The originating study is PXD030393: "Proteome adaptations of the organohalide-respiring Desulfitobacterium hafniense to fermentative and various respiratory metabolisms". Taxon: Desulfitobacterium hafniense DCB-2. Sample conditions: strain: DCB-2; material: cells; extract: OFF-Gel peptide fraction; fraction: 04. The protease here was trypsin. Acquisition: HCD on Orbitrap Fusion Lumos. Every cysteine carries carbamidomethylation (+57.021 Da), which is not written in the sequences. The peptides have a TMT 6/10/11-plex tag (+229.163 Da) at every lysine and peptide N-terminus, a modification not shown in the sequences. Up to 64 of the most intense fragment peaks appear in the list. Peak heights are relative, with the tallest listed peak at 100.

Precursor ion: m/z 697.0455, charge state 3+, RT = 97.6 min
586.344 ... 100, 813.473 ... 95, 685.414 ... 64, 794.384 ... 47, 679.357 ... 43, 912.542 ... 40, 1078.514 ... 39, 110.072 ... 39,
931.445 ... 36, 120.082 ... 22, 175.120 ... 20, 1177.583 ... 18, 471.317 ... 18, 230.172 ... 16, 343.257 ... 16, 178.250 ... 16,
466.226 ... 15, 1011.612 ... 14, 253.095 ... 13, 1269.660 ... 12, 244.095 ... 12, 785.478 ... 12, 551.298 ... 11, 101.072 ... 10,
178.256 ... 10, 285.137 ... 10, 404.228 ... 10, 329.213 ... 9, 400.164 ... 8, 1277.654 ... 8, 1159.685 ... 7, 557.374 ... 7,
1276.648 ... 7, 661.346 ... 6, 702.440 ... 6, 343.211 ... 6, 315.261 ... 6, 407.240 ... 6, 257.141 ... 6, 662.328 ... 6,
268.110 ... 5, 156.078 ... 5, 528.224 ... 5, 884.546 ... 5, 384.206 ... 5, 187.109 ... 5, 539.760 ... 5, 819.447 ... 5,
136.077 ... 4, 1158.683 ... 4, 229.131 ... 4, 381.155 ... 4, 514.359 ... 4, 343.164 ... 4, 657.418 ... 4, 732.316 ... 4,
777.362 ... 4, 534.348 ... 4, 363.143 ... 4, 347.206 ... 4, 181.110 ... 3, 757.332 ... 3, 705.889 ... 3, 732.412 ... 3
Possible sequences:
1. LQDVQVVFHDQFGTAR (99%)
Modified residues: only the fixed ones; Calculated mass: 2088.0955 Da; Precursor error: +9.2 ppm; Intensity explained: 86%; Bond coverage: 14 of 15; Protein: Polynucleotide adenylyltransferase region (Dhaf_3428, B8FPL4); Residues: 512-527; Observed mass: 2088.115 Da; Order not fixed by the main ion series: T14-A15
Peaks accounted for:
586.344 ... 100 = b3, 813.473 ... 95 = b5, 685.414 ... 64 = b4, 794.384 ... 47 = y7, 679.357 ... 43 = y6, 912.542 ... 40 = b6, 1078.514 ... 39 = y9, 110.072 ... 39 = imm. H,
931.445 ... 36 = y8, 120.082 ... 22 = imm. F, 175.120 ... 20 = y1, 1177.583 ... 18 = y10, 471.317 ... 18 = b2, 230.172 ... 16 = tag ion, 343.257 ... 16 = b1, 178.250 ... 16 = ?,
466.226 ... 15 = y8^2, 1011.612 ... 14 = b7, 253.095 ... 13 = internal HD, 1269.660 ... 12 = ?, 244.095 ... 12 = internal QD, 785.478 ... 12 = a5, 551.298 ... 11 = y5, 101.072 ... 10 = imm. Q,
178.256 ... 10 = ?, 285.137 ... 10 = internal FH, 404.228 ... 10 = y4, 329.213 ... 9 = ?, 400.164 ... 8 = internal FHD, 1277.654 ... 8 = y11 isotope, 1159.685 ... 7 = ?, 557.374 ... 7 = ?,
1276.648 ... 7 = y11, 661.346 ... 6 = y6-H2O, 702.440 ... 6 = ?, 343.211 ... 6 = ?, 315.261 ... 6 = a1, 407.240 ... 6 = ?, 257.141 ... 6 = internal FH-CO, 662.328 ... 6 = y6-NH3,
268.110 ... 5 = ?, 156.078 ... 5 = ?, 528.224 ... 5 = internal FHDQ, 884.546 ... 5 = a6, 384.206 ... 5 = internal VFH, 187.109 ... 5 = ?, 539.760 ... 5 = y9^2, 819.447 ... 5 = ?,
136.077 ... 4 = ?, 1158.683 ... 4 = b8, 229.131 ... 4 = y2-NH3, 381.155 ... 4 = internal HDQ, 514.359 ... 4 = ?, 343.164 ... 4 = internal QDV, 657.418 ... 4 = a4, 732.316 ... 4 = ?,
777.362 ... 4 = y7-NH3, 534.348 ... 4 = ?, 363.143 ... 4 = ?, 347.206 ... 4 = y3, 181.110 ... 3 = ?, 757.332 ... 3 = ?, 705.889 ... 3 = b10^2, 732.412 ... 3 = ?